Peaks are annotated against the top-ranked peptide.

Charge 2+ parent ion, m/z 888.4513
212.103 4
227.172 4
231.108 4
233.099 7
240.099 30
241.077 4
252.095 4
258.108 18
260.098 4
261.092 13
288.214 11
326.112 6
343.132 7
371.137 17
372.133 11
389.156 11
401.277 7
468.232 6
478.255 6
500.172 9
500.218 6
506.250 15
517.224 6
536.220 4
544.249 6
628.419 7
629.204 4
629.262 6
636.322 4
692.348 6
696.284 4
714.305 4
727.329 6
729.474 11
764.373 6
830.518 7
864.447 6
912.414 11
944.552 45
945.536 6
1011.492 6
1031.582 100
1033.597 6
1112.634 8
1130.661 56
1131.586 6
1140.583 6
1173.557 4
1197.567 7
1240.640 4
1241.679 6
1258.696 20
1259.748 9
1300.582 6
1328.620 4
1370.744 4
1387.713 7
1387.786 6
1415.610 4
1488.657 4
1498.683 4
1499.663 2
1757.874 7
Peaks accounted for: 233.099 internal ME-CO | 240.099 b2-H2O+ | 241.077 b2-NH3+ | 258.108 b2+ | 261.092 internal ME | 371.137 b3-H2O+ | 389.156 b3+ | 500.172 b4-H2O+ | 628.419 y5+ | 729.474 y6+ | 830.518 y7+ | 944.552 y9+ | 1031.582 y10+ | 1112.634 y11-H2O+ | 1130.661 y11+ | 1241.679 y12-NH3+ | 1258.696 y12+ | 1370.744 y13-NH3+ | 1387.786 y13+
First choice: EQMEQVSGGTTNLILR
How sure: 0.99
Modified residues: none | Formula: C73H126N22O27S | Bond coverage: 9 of 15 | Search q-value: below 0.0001 | Taxon: Oncorhynchus mykiss

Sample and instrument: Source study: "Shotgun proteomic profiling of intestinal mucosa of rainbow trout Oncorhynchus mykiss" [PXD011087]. In terms of species, the sample is from Oncorhynchus mykiss. enzyme=trypsin. Measurements were performed with TripleTOF 5600 as the instrument.